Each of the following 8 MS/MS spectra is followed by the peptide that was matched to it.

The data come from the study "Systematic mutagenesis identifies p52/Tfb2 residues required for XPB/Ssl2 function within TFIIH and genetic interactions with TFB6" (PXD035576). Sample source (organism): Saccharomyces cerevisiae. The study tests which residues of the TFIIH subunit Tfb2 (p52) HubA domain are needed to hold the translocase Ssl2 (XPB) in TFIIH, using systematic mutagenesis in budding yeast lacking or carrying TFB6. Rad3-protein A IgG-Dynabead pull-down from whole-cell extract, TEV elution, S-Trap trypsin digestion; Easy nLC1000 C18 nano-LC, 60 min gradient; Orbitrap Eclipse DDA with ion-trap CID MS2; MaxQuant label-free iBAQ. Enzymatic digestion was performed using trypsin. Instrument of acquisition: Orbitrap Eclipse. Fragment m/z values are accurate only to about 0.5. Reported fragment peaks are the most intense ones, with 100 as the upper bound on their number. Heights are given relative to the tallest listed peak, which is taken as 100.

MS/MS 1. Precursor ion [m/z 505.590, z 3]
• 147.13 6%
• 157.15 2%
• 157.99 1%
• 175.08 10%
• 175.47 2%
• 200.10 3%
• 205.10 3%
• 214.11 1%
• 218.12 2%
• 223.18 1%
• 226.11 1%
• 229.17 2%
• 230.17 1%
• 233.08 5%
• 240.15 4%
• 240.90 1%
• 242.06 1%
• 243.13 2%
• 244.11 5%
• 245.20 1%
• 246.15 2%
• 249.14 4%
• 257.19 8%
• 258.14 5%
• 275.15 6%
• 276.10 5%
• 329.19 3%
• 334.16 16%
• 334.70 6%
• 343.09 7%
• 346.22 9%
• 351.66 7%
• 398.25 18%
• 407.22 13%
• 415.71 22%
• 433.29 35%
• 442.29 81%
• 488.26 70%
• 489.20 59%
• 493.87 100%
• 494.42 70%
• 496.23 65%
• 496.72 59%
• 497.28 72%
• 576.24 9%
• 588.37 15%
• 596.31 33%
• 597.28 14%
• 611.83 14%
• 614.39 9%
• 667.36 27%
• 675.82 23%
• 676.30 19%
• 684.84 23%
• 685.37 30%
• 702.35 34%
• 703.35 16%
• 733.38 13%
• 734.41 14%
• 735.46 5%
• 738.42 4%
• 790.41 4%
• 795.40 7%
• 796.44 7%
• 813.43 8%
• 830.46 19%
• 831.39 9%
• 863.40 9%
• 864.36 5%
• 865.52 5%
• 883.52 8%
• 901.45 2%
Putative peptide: EKEQVAQNNQAQK 0.99
Ions assigned: 497.28 [b4-H2O]; 702.35 [y6]; 596.31 [b5-H2O]; 667.36 [b6-H2O]; 675.82 [b12-H2O(2+)]; 415.71 [y7(2+)]; 830.46 [y7]; 398.25 [b7-H2O(2+)]; 334.16 [b6-H2O(2+)]; 703.35 [y6+i]; 588.37 [y5]; 597.28 [b5-H2O+i]; 611.83 [b11-H2O(2+)]; 614.39 [b5]; 576.24 [b10-H2O(2+)]; 831.39 [y7+i]; 346.22 [y3]; 257.19 [y2-H2O]; 813.43 [b7]; 351.66 [y6(2+)]; 795.40 [b7-H2O]; 147.13 [y1]; 275.15 [y2]; 240.15 [b2-H2O]; 329.19 [y3-NH3]; 901.45 [y8]

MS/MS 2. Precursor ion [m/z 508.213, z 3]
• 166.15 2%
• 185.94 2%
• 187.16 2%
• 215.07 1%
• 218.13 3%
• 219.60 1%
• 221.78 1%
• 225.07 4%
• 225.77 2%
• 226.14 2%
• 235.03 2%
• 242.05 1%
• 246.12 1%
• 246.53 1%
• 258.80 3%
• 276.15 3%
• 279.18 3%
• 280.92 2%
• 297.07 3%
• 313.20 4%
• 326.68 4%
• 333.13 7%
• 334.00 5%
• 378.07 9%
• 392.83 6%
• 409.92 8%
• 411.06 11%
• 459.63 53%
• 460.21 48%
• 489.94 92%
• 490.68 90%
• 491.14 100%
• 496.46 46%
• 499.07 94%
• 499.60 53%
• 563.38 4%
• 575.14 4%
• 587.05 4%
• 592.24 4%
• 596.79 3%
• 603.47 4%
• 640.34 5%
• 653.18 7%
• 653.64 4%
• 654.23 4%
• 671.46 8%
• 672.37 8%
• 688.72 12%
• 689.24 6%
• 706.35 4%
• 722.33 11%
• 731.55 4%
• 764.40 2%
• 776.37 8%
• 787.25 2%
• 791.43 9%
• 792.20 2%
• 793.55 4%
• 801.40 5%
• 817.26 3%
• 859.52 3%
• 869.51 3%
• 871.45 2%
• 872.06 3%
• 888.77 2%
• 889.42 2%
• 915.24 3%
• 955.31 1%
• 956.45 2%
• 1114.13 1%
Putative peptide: HTAADSSM(ox)NQMDAK 0.85; none of these 0.15
Ions assigned: 496.46 [b5]; 688.72 [b13(2+)]; 333.13 [y3]; 592.24 [y5]; 706.35 [y6]; 817.26 [b8]; 218.13 [y2]

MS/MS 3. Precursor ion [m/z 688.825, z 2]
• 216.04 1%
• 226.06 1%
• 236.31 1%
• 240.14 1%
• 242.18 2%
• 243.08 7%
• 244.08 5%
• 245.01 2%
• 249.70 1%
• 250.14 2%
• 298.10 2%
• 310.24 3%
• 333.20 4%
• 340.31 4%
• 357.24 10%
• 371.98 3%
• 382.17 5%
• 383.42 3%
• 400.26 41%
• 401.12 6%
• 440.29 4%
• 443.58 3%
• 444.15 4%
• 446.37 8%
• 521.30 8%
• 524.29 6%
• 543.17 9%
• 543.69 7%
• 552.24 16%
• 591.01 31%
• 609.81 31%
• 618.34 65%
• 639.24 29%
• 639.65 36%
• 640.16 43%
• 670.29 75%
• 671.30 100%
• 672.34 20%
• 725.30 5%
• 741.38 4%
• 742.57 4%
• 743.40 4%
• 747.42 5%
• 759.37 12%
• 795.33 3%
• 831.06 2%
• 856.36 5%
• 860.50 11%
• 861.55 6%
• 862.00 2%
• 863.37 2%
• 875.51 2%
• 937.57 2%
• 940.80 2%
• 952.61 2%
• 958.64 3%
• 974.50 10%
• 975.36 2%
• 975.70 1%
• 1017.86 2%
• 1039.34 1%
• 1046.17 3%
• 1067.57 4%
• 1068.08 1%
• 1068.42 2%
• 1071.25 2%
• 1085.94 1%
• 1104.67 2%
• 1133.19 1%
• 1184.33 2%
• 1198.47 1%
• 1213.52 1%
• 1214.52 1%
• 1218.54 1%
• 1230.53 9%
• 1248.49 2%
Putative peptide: SADENNKPPNYK 0.99
Ions assigned: 618.34 [y5]; 609.81 [y10(2+)]; 552.24 [y9(2+)]; 759.37 [b7]; 860.50 [y7]; 974.50 [y8]; 1230.53 [b11]; 521.30 [y4]; 861.55 [y7+i]; 856.36 [b8]; 1067.57 [b10]; 741.38 [b7-H2O]; 310.24 [y2]; 975.36 [y8+i]

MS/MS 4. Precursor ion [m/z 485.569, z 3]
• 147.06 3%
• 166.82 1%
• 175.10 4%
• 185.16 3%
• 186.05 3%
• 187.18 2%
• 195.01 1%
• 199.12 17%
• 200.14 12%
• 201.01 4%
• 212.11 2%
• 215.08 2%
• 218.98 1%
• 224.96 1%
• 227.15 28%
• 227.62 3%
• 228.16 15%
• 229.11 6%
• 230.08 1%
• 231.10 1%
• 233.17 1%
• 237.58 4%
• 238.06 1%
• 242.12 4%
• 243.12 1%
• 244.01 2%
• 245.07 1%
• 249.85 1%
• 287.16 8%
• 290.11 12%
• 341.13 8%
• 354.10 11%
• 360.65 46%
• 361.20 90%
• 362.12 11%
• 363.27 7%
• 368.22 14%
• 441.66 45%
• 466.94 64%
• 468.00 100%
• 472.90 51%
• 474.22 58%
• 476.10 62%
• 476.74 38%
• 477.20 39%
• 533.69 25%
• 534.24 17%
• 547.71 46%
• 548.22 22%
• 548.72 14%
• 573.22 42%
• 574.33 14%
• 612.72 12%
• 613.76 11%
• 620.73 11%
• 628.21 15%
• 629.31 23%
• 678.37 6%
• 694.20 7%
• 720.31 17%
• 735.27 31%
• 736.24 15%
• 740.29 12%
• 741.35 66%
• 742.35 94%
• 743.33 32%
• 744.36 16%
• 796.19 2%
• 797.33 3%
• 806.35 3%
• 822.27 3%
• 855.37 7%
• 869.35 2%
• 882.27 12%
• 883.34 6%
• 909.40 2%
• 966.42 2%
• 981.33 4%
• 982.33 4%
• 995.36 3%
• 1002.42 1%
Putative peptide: GKDDYGVM(ox)VLADR 0.99
Ions assigned: 361.20 [y3]; 466.94 [y12(3+)]; 474.22 [y4]; 360.65 [y6(2+)]; 547.71 [b10(2+)]; 441.66 [b8(2+)]; 573.22 [y5]; 735.27 [b7]; 720.31 [y6]; 736.24 [b7+i]; 368.22 [b7(2+)]; 574.33 [y5+i]; 290.11 [y2]; 882.27 [b8]; 362.12 [y3+i]; 287.16 [y5(2+)]; 883.34 [b8+i]; 175.10 [y1]; 981.33 [b9]; 237.58 [y4(2+)]; 186.05 [b2]

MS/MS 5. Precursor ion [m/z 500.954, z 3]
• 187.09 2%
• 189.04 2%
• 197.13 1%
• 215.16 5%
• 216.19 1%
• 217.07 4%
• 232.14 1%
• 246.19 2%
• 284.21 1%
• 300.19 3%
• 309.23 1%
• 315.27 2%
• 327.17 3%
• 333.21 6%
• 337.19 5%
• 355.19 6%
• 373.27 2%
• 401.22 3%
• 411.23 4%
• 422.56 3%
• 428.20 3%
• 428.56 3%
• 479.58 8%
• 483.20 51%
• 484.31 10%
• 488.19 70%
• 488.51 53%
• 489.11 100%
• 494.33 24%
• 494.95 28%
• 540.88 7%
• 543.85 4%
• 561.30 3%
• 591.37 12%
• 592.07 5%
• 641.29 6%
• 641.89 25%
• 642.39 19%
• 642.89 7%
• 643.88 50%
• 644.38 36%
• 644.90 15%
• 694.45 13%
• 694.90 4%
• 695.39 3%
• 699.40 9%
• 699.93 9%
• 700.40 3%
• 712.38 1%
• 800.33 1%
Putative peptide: LTTVERVANKNGAK 0.90
Ions assigned: 643.88 [y12(2+)]; 494.95 [precursor-H2O(3+)]; 642.39 [b12(2+)]; 694.45 [y13(2+)]; 479.58 [y9(2+)]; 215.16 [b2]; 543.85 [y10(2+)]; 401.22 [y8(2+)]

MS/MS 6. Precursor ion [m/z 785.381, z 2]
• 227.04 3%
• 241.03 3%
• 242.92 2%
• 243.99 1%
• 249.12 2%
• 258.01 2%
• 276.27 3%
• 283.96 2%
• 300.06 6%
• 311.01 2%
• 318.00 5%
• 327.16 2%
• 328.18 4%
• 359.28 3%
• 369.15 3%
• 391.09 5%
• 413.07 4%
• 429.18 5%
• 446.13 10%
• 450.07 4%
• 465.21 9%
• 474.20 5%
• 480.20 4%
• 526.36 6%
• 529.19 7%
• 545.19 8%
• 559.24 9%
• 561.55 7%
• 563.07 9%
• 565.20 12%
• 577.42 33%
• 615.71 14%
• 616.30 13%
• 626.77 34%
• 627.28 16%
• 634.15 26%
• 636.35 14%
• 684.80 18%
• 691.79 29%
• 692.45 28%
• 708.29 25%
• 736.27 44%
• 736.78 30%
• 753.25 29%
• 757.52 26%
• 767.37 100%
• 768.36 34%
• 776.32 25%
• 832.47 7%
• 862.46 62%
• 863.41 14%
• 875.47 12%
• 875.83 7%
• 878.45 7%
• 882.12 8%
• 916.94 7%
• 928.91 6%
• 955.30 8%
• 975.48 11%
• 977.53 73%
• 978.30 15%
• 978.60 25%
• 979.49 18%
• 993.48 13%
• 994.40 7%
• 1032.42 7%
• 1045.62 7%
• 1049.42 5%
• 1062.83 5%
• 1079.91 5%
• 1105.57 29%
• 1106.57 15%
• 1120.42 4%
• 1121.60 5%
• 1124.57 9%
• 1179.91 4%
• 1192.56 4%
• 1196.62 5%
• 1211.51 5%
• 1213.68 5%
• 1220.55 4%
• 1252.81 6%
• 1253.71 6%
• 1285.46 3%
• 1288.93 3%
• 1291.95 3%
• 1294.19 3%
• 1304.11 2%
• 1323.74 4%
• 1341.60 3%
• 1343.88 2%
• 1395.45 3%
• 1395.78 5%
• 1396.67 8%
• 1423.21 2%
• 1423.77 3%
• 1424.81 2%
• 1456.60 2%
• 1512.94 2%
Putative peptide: TSEFKDGLDMSAIR 0.99
Ions assigned: 977.53 [y9]; 862.46 [y8]; 626.77 [y11(2+)]; 577.42 [y5]; 1105.57 [y10]; 692.45 [y6]; 708.29 [b6]; 776.32 [precursor-H2O(2+)]; 863.41 [y8+i]; 993.48 [b9]; 975.48 [b9-H2O]; 465.21 [b4]; 1124.57 [b10]; 563.07 [b10(2+)]; 559.24 [y5-H2O]; 878.45 [b8]; 994.40 [b9+i]; 1252.81 [y11]; 300.06 [b3-H2O]; 1211.51 [b11]; 1395.78 [b13]; 359.28 [y3]

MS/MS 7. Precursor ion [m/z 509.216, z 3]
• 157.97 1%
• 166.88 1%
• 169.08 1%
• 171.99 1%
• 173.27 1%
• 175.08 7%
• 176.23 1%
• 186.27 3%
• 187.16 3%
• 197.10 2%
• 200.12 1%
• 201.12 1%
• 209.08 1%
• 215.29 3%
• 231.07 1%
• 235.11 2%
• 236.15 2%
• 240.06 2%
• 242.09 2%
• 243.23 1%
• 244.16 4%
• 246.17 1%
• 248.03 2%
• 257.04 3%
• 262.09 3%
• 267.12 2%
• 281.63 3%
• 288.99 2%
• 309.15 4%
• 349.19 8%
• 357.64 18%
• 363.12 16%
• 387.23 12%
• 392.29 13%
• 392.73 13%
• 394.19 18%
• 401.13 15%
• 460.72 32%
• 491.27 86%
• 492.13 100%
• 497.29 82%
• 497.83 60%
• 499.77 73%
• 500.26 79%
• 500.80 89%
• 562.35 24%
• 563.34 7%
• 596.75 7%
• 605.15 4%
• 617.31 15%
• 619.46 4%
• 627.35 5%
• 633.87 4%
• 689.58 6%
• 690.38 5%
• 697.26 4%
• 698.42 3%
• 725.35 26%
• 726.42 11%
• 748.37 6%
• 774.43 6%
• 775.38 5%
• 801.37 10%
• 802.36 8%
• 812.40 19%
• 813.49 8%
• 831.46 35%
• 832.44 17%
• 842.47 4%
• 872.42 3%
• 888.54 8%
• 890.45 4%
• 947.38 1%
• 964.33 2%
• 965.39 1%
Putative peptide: AHSCNNSSYVDSNK 0.90
Ions assigned: 725.35 [y6]; 562.35 [y5]; 812.40 [y7]; 357.64 [b7(2+)]; 363.12 [y6(2+)]; 401.13 [b8(2+)]; 392.29 [b8-H2O(2+)]; 726.42 [y6+i]; 801.37 [b8]; 813.49 [y7+i]; 563.34 [y5+i]; 627.35 [b6]; 244.16 [y2-NH3]; 697.26 [b7-NH3]; 281.63 [y5(2+)]

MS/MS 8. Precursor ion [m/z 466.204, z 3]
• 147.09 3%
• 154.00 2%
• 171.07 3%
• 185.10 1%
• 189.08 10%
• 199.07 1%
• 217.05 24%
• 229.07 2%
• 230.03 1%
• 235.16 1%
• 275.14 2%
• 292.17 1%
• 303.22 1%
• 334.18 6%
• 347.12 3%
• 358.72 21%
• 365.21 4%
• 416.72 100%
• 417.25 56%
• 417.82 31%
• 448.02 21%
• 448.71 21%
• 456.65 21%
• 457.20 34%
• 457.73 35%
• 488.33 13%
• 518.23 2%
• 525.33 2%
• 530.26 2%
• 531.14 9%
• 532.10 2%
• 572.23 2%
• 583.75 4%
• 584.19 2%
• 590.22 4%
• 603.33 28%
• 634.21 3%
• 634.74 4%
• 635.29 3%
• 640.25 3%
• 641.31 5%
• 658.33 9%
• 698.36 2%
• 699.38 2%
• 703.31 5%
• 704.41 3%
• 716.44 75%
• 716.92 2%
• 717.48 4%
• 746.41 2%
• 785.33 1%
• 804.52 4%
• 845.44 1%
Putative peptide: DDDDKDENFRK 0.90
Ions assigned: 417.25 [b7(2+)]; 641.31 [y10(2+)]; 583.75 [y9(2+)]; 147.09 [y1]; 347.12 [y5(2+)]